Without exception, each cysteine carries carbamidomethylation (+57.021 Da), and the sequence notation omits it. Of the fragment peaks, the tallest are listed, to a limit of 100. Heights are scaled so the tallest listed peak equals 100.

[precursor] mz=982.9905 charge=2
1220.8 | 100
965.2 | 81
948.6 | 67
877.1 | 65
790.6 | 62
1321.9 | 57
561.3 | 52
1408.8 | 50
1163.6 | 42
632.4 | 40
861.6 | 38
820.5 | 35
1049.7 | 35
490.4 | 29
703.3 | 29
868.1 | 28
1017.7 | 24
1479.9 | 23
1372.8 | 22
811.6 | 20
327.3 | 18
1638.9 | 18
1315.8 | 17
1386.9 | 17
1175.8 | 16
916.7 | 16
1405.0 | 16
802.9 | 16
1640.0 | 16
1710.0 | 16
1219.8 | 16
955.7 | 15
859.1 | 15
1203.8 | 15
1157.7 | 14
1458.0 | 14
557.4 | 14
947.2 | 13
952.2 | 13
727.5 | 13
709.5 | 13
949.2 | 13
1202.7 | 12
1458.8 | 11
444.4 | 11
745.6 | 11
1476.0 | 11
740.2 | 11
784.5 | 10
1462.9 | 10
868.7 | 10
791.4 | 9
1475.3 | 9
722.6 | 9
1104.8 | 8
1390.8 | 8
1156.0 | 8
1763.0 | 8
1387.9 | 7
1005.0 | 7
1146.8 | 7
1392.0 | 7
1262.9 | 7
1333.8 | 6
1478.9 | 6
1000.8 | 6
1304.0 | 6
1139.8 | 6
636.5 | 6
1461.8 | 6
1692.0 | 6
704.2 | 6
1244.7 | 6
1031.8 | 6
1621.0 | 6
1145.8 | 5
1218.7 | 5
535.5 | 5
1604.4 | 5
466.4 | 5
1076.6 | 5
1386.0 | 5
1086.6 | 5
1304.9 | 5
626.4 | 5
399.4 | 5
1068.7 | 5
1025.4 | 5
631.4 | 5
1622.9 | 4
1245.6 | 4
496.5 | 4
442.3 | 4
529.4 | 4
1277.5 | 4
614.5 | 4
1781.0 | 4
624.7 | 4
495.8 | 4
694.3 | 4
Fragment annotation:
| m/z | ion |
|---|---|
| 327.3 | y3 +AAR[+10.0083] |
| 490.4 | y4 +Y |
| 561.3 | y5 +A |
| 632.4 | y6 +A |
| 703.3 | y7 +A |
| 790.6 | y8 +S |
| 861.6 | y9 +A |
| 948.6 | y10 +S |
| 1049.7 | y11 +T |
| 1163.6 | y12 +N |
| 1220.8 | y13 +G |
| 1321.9 | y14 +T |
| 1408.8 | y15 +S |
| 1479.9 | y16 +A |
| 820.5 | y17 2+ +C |
| 877.1 | y18 2+ +I |
| 557.4 | b5 |
| 745.6 | b7 +ST |
| 916.7 | b9 +GN |
| 1017.7 | b10 +T |
| 1104.8 | b11 +S |
| 1175.8 | b12 +A |
| 1262.9 | b13 +S |
| 1333.8 | b14 +A |
| 1405.0 | b15 +A |
| 1476.0 | b16 +A |
| 1638.9 | b17 +Y |
| 1710.0 | b18 +A |
| 1781.0 | b19 +A |
| 614.5 | y6-H2O |
| 1031.8 | y11-H2O |
| 1145.8 | y12-H2O |
| 1146.8 | y12-NH3 |
| 1202.7 | y13-H2O |
| 1203.8 | y13-NH3 |
| 1390.8 | y15-H2O |
| 1461.8 | y16-H2O |
| 1462.9 | y16-NH3 |
| 1622.9 | y17-NH3 |
| 811.6 | y17-H2O 2+ |
| 868.1 | y18-H2O 2+ |
| 626.4 | b6-H2O |
| 727.5 | b7-H2O |
| 784.5 | b8-H2O |
| 1000.8 | b10-NH3 |
| 1086.6 | b11-H2O |
| 1157.7 | b12-H2O |
| 1244.7 | b13-H2O |
| 1315.8 | b14-H2O |
| 1386.9 | b15-H2O |
| 1458.0 | b16-H2O |
| 1621.0 | b17-H2O |
| 1692.0 | b18-H2O |
| 1763.0 | b19-H2O |
| 529.4 | a5 |
| 704.2 | y7 13C |
| 791.4 | y8 13C |
| 1392.0 | y15-H2O 13C |
Leading candidate: IVICASTGNTSASAAAYAAR[+10.0083] (very high, 99%)
Mods: a heavy SILAC label on R20
Monoisotopic mass: 1963.9661 Da
Precursor error: +0.2 ppm
Share of listed intensity explained: 74%
Backbone bonds with an ion: 18 of 19
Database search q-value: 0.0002
Observed mass: 1963.966 Da
Order taken from the database: I1-V2

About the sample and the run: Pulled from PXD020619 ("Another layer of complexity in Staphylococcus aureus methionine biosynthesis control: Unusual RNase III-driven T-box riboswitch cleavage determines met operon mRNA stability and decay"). Sample source (organism): Staphylococcus aureus subsp. aureus str. Newman. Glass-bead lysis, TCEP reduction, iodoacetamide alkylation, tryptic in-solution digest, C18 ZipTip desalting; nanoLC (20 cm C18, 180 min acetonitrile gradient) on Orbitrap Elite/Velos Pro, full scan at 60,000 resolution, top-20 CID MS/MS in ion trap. Sample details: strain: Newman; material: cells; medium: chemically defined medium without methionine; treatment: methionine addition after methionine deprivation; dose: 10 mM methionine. Cleaved with trypsin. The fragment scans are low resolution (about ±0.5 m/z).